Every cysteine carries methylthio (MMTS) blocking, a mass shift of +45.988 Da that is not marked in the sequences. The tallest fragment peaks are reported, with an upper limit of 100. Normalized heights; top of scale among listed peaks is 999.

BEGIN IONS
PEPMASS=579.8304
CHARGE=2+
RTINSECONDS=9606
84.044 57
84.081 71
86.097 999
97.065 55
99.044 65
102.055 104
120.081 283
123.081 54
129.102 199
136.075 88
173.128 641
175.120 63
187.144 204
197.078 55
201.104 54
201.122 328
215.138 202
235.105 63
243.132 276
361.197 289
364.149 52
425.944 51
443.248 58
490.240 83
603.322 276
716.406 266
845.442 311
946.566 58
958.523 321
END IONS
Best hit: SILEILEWR (99%)
Formula: C54H87N13O15
Calculated monoisotopic mass: 1157.6445 Da
Intensity explained: 76%
Cleavages seen: 7 of 8
Protein's organism: Saccharomyces cerevisiae
Precursor neutral mass: 1157.646 Da
Order taken from the database: S1-I2
Fragment annotation: [(175.120, "y1 +R"), (361.197, "y2 +W"), (490.240, "y3 +E"), (603.322, "y4 +L"), (716.406, "y5 +I"), (845.442, "y6 +E"), (958.523, "y7 +L"), (201.122, "b2 +SI"), (443.248, "b4 +LE"), (173.128, "a2"), (215.138, "internal LE-CO"), (243.132, "internal LE"), (84.044, "imm. E-H2O"), (86.097, "imm. L/I"), (102.055, "imm. E")]

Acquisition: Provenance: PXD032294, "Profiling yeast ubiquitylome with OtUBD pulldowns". Species: Saccharomyces cerevisiae. The protein sample was treated with trypsin for digestion. Note that the instrument was Q Exactive.